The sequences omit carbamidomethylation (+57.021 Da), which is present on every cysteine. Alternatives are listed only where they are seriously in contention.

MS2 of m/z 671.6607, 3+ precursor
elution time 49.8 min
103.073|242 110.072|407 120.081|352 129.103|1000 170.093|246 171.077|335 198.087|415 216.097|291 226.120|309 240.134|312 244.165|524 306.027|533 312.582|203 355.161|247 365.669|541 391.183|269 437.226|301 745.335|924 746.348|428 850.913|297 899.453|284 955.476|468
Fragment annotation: 110.072 is immonium H, 198.087 is b2-H2O, 216.097 is b2, 355.161 is internal PQE, 391.183 is y3, 437.226 is internal WHL, 745.335 is y6, 850.913 is y14^2+, 899.453 is y15^2+, 955.476 is y8
Candidate sequences:
* QSPPPDWHLPLPQEKDE 90%
Elemental formula: C91H133N23O29
Calculated monoisotopic mass: 2011.9640 Da
Share of listed intensity explained: 44%
Bond coverage: 5 of 16
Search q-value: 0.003
Taxon: Homo sapiens
Precursor neutral mass: 2011.960 Da
Order not fixed by the main ion series: Q1-S2, P4-L9, P10-L11, P12-E14, K15-E17

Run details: The sample analysed here came from Homo sapiens. Sample details: run type: fraction series; material: kidney cortex biopsy, pooled; fraction: gel slice 23. Proteolysis: trypsin. Acquisition was done on Q Exactive HF.